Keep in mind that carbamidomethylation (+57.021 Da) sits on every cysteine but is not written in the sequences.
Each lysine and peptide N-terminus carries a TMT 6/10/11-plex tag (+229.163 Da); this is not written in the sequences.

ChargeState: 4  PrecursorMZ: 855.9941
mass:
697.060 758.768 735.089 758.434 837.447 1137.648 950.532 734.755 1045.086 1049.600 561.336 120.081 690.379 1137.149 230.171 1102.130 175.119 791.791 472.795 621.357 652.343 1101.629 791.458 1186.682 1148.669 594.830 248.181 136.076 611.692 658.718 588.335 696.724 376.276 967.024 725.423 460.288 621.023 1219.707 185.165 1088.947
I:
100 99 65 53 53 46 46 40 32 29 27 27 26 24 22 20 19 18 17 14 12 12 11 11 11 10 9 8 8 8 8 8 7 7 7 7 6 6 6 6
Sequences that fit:
#1 IKEDEDDKTVLDLAVVLFETATLR [99%]
Molecular formula: C145[13C]12H261N32[15N]3O48 | Mass error: +3.0 ppm | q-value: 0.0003 | Protein: Endoplasmin (HSP90B1, P14625) | Precursor neutral mass: 3419.947 Da
Fragment matches:
b12(3+): 697.060
b14(3+) 13C: 758.768
b13(3+) 13C: 735.089
b14(3+): 758.434
y7: 837.447
b14(2+) 13C: 1137.648
y8: 950.532
b13(3+): 734.755
b12(2+): 1045.086
y9: 1049.600
y5: 561.336
imm(F): 120.081
y6: 690.379
b14(2+): 1137.149
tag ion: 230.171
b13(2+) 13C: 1102.130
y1: 175.119
b15(3+) 13C: 791.791
b4(2+): 472.795
b10(3+) 13C: 621.357
b7(2+): 652.343
b13(2+): 1101.629
b15(3+): 791.458
b15(2+): 1186.682
y10: 1148.669
b6(2+): 594.830
b11(3+): 658.718
y4: 460.288
b10(3+): 621.023
y11: 1219.707

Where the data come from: Organism: Homo sapiens. The digestion used trypsin. Fragmentation mode: HCD.